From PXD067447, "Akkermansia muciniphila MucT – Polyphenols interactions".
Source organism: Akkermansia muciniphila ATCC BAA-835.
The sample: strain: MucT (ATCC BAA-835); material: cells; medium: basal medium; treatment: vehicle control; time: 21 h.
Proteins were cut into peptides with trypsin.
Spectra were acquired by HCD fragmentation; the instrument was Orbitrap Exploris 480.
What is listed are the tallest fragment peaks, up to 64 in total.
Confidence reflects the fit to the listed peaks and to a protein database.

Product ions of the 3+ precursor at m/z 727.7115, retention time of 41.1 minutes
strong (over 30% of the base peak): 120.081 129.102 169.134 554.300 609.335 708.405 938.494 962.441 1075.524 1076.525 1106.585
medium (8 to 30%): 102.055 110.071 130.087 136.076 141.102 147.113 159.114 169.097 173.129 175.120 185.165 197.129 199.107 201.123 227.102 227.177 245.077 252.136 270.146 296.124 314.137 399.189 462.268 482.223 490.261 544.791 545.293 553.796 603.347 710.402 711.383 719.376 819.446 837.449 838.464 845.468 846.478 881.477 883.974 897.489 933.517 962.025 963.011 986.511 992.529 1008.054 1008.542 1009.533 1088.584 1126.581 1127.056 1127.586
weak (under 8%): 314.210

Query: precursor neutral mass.
The m/z less the proton mass (1.00728), all multiplied by 3, is 2180.113 Da.

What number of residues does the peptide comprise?
18 residues.

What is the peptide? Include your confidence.
FWRDLEDIPATEVFSVTR
Confidence in the match: 0.90

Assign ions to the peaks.
175.120 -> y1 +R | 462.268 -> y4 +SVT | 609.335 -> y5 +F | 708.405 -> y6 +V | 837.449 -> y7 +E | 938.494 -> y8 +T | 1009.533 -> y9 +A | 1106.585 -> y10 +P | 553.796 -> y10^2 | 490.261 -> b3 +FWR | 962.441 -> b7 | 1075.524 -> b8 +I | 1088.584 -> y10-18 | 544.791 -> y10-18^2 | 252.136 -> internal-PAT-18 | 270.146 -> internal-PAT | 399.189 -> internal-PATE | 102.055 -> Imm-E | 120.081 -> Imm-F | 554.300 -> y10^2+i | 1076.525 -> b8+i

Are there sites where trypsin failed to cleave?
Yes, 1: after R3.

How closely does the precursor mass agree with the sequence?
Theoretical m/z 727.7040; mass error +10.3 ppm.

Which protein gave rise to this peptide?
2-succinyl-5-enolpyruvyl-6-hydroxy-3-cyclohexene-1-carboxylate synthase (menD, B2UPN5), residues 271 to 288.